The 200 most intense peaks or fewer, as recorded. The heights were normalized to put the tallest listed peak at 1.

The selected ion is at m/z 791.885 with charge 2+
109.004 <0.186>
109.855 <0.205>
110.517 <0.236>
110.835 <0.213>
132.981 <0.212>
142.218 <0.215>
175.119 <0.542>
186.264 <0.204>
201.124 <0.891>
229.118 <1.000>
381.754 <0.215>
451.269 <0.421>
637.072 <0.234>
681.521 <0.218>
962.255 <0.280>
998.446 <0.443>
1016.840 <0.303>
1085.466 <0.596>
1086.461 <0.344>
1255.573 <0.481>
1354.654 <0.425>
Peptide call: VEVGLSSC[Carbamidomethyl]QGDYIR
Confidence in the match: fairly high, 90%
Lower-ranked matches: n/a
Elemental formula: C66H107N19O24S
Matched intensity: 65%
Protein's organism: Homo sapiens
Peak assignments: b2+ (229.12), a2+ (201.12), y9+ (1085.47), y1+ (175.12), y11+ (1255.57), y8+ (998.45), y12+ (1354.65), y3+ (451.27), y9+ 13C (1086.46)

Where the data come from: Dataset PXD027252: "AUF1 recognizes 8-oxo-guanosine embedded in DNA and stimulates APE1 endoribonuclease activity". The sample was obtained from Homo sapiens. Protease for the digest: trypsin. How were the spectra acquired? On Q Exactive, using HCD.